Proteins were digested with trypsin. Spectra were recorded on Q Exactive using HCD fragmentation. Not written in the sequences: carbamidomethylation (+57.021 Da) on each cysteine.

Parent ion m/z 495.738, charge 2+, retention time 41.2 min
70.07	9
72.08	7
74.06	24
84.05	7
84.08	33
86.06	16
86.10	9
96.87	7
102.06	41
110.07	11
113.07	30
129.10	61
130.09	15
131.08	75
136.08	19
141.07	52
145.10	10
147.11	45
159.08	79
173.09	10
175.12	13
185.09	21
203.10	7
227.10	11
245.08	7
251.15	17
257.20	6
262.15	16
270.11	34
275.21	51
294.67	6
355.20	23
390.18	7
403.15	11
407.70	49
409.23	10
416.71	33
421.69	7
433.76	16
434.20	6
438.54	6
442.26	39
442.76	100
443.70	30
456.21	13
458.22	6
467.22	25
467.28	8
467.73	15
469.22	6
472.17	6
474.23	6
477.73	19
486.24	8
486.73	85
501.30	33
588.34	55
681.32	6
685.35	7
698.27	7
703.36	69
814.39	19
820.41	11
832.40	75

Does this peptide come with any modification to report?
The answer is no.

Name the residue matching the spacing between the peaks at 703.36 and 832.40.
The interval measures 129.04 and matches glutamate (E), residue mass 129.04.

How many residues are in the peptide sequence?
Residue count: 9.

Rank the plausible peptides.
GTEDSPEKK (probable)

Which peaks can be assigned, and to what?
486.73 [precursor-H2O^2], 159.08 [b(2)], 131.08 [a(2)], 832.40 [y(7)], 703.36 [y(6)], 129.10 [y(1)-H2O], 588.34 [y(5)], 141.07 [b(2)-H2O], 275.21 [y(2)], 407.70 [y(7)-H2O^2], 147.11 [y(1)], 102.06 [imm(E)], 270.11 [b(3)-H2O], 416.71 [y(7)^2], 84.08 [imm(K-NH3)], 501.30 [y(4)], 74.06 [imm(T)], 355.20 [PEK internal], 185.09 [SP internal], 814.39 [y(7)-H2O], 130.09 [y(1)-NH3], 403.15 [b(4)], 227.10 [PE internal], 70.07 [imm(P)], 84.05 [imm(E-H2O)], 685.35 [y(6)-H2O], 698.27 [b(7)-H2O], 245.08 [ED internal], 257.20 [y(2)-H2O], 472.17 [b(5)-H2O], 458.22 [y(8)-H2O^2], 294.67 [y(5)^2]

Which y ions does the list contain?
y1, y2, y4, y5, y6 and y7.

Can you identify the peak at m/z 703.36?
m/z 703.36 is y(6): the last 6 residues (DSPEKK), charge 1+.

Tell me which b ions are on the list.
b2 and b4.